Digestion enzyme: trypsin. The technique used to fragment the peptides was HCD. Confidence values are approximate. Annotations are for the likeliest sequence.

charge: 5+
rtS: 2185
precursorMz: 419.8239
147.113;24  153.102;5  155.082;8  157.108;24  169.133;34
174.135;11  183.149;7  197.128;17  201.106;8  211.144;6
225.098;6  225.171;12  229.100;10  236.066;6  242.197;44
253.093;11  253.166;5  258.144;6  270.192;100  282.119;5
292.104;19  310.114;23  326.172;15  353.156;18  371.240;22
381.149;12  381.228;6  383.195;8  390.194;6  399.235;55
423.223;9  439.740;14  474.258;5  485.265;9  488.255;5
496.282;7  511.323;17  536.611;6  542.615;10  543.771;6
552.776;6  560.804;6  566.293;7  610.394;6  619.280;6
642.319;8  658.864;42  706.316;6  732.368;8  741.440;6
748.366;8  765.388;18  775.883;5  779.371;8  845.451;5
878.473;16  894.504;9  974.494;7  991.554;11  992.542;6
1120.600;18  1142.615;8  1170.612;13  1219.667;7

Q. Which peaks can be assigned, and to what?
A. 147.113 y1 +K, 423.223 y3 +FE, 765.388 y6 +ARD, 383.195 y6^2, 878.473 y7 +L, 439.740 y7^2, 991.554 y8 +L, 496.282 y8^2, 1120.600 y9 +E, 560.804 y9^2, 1219.667 y10 +V, 658.864 y11^2 +P, 485.265 y12^3 +H, 542.615 y14^3 +GD, 566.293 y15^3 +A, 270.192 b2 +RL, 399.235 b3 +E, 642.319 b6 +AGD, 390.194 b7^2 +H, 488.255 b9^2 +PV, 552.776 b10^2 +E, 258.144 y2-H2O, 748.366 y6-NH3, 253.166 b2-NH3, 381.228 b3-H2O, 543.771 b10-H2O^2, 242.197 a2, 371.240 a3, 169.133 int(PV-CO), 197.128 int(PV), 225.098 int(DH-CO), 253.093 int(DH), 310.114 int(GDH), 326.172 int(PVE), 381.149 int(AGDH)

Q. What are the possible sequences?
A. RLEAGDHPVELLARDFEK
Probability correct: 99%